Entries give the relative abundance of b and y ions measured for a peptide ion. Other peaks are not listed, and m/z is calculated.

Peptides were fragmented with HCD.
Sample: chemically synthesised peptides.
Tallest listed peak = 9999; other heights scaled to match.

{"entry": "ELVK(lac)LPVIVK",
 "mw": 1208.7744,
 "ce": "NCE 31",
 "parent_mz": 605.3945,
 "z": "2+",
 "ms2": [[147.113, 5737, "y1"], [243.134, 5707, "b2"], [246.181, 2968, "y2"], [278.197, 88, "y5^2"], [342.202, 577, "b3"], [359.265, 2434, "y3"], [434.797, 2820, "y7^2"], [458.334, 385, "y4"], [484.331, 3576, "y8^2"], [540.873, 531, "y9^2"], [542.318, 694, "b4"], [555.386, 9999, "y5"], [655.403, 293, "b5"], [668.471, 6313, "y6"], [752.455, 241, "b6"], [851.524, 54, "b7"], [868.587, 5922, "y7"], [967.655, 3195, "y8"]]}

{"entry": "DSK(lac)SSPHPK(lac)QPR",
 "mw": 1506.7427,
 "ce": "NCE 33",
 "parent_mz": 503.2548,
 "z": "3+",
 "ms2": [[175.119, 724, "y1"], [203.066, 558, "b2"], [272.172, 878, "y2"], [349.203, 2065, "y5^2"], [400.230, 441, "y3"], [403.182, 595, "b3"], [417.733, 1974, "y6^2"], [466.259, 3069, "y7^2"], [509.775, 944, "y8^2"], [553.291, 4013, "y9^2"], [600.346, 494, "y4"], [653.349, 1754, "y10^2"], [696.865, 206, "y11^2"], [697.399, 9999, "y5"], [834.458, 925, "y6"], [931.511, 1131, "y7"], [1018.543, 184, "y8"], [1105.575, 147, "y9"]]}

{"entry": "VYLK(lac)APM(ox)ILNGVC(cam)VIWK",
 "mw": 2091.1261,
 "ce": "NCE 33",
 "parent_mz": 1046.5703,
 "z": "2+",
 "ms2": [[147.113, 2242, "y1"], [263.139, 9999, "b2"], [333.192, 4492, "y2"], [376.223, 2212, "b3"], [446.276, 1410, "y3"], [545.345, 634, "y4"], [576.339, 1977, "b4"], [647.376, 1180, "b5"], [861.465, 801, "y7"]]}

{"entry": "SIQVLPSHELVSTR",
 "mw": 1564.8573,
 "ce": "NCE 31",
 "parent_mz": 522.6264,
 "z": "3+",
 "ms2": [[175.119, 2218, "y1"], [182.103, 186, "y3^2"], [201.123, 5537, "b2"], [276.167, 715, "y2"], [288.179, 31, "y5^2"], [329.182, 2649, "b3"], [363.199, 1363, "y3"], [421.230, 2433, "y7^2"], [428.250, 741, "b4"], [462.267, 1238, "y4"], [464.746, 1051, "y8^2"], [513.272, 9999, "y9^2"], [541.334, 112, "b5"], [552.806, 106, "b10^2"], [569.814, 4274, "y10^2"], [575.351, 1109, "y5"], [619.349, 991, "y11^2"], [683.378, 925, "y12^2"], [704.394, 1965, "y6"], [725.419, 55, "b7"], [841.453, 1027, "y7"], [928.485, 757, "y8"], [1025.537, 5175, "y9"], [1104.605, 25, "b10"], [1138.621, 677, "y10"]]}

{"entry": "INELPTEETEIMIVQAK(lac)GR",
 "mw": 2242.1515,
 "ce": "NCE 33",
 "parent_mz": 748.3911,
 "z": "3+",
 "ms2": [[175.119, 9999, "y1"], [228.134, 2934, "b2"], [232.140, 2033, "y2"], [316.180, 368, "y5^2"], [357.177, 3925, "b3"], [432.257, 2077, "y3"], [470.261, 765, "b4"], [503.294, 3508, "y4"], [567.314, 329, "b5"], [631.352, 4497, "y5"], [730.421, 6904, "y6"], [843.505, 4040, "y7"], [974.545, 3794, "y8"], [1027.494, 340, "b9"], [1087.629, 701, "y9"], [1156.537, 2051, "b10"], [1269.621, 873, "b11"], [1400.661, 370, "b12"]]}

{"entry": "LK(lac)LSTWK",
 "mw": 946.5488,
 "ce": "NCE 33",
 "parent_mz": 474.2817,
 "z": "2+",
 "ms2": [[147.113, 5893, "y1"], [314.207, 4865, "b2"], [333.192, 4140, "y2"], [417.740, 674, "y6^2"], [427.292, 867, "b3"], [434.240, 1648, "y3"], [521.272, 4174, "y4"], [634.356, 9999, "y5"], [834.472, 4887, "y6"]]}

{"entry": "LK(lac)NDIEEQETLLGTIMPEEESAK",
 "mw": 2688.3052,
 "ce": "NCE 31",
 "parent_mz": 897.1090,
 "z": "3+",
 "ms2": [[147.113, 2352, "y1"], [218.150, 356, "y2"], [305.182, 527, "y3"], [314.207, 4953, "b2"], [393.206, 2352, "b6^2"], [395.185, 3247, "y7^2"], [428.250, 1922, "b3"], [434.225, 315, "y4"], [543.277, 5434, "b4"], [563.267, 5039, "y5"], [636.801, 1166, "b10^2"], [656.361, 3913, "b5"], [693.343, 2198, "b11^2"], [749.885, 1372, "b12^2"], [789.362, 9447, "y7"], [824.411, 401, "y15^2"], [888.440, 4880, "y16^2"], [914.447, 4777, "b7"], [920.403, 9999, "y8"], [1033.487, 5746, "y9"], [1042.505, 3918, "b8"], [1134.535, 3737, "y10"], [1171.548, 1455, "b9"], [1191.556, 9189, "y11"], [1272.595, 3769, "b10"], [1288.618, 363, "y22^2"], [1304.640, 3020, "y12"], [1385.679, 534, "b11"], [1498.764, 378, "b12"]]}